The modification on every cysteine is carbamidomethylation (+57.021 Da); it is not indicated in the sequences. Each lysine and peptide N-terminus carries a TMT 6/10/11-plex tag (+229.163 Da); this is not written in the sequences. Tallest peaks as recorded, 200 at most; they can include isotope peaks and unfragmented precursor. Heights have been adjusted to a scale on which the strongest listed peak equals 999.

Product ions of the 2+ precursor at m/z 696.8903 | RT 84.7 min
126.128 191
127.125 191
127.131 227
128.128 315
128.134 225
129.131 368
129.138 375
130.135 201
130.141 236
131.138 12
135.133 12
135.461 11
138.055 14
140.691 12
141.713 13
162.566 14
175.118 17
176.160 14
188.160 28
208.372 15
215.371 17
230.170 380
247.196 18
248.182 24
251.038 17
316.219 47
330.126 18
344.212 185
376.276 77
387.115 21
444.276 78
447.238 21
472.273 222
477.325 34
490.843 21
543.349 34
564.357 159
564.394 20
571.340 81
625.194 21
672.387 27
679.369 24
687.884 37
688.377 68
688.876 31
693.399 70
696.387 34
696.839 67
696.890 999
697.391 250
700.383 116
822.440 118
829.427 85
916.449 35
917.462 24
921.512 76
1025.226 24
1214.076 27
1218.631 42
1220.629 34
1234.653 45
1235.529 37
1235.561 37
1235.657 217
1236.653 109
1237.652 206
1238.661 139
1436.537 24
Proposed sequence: NQVEESTK (99%)
Molecular formula: C53[13C]8H103N13[15N]2O21
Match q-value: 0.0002
From protein: Sarcolemmal membrane-associated protein (SLMAP, Q14BN4)
Protein's organism: Homo sapiens
Precursor neutral mass: 1391.766 Da
Order not fixed by the main ion series: none
What each peak is:
126.128  reporter ion
127.125  reporter ion
127.131  reporter ion
128.128  reporter ion
128.134  reporter ion
129.131  reporter ion
129.138  reporter ion
130.135  reporter ion
130.141  reporter ion
131.138  reporter ion
230.170  whole tag
316.219  a_1+
344.212  b_1+
376.276  y_1+
444.276  a_2+
472.273  b_2+
477.325  y_2+
543.349  a_3+
564.357  y_3+
571.340  b_3+
672.387  a_4+
687.884  parent-H2O++
688.377  parent-NH3++
688.876  parent-NH3++ 13C
693.399  y_4+
696.890  parent++
697.391  parent++ 13C
700.383  b_4+
822.440  y_5+
829.427  b_5+
916.449  b_6+
921.512  y_6+

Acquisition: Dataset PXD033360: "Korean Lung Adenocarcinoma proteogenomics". The sample material stems from Homo sapiens. Sample conditions: material: lung tissue; clinical group: never-smoker lung adenocarcinoma without EGFR or ALK alteration; extract: tryptic peptides, high-pH reversed-phase fraction, global proteome; fraction: 19. Enzyme used for proteolysis: trypsin. Spectra were acquired by HCD fragmentation; the instrument was Q Exactive.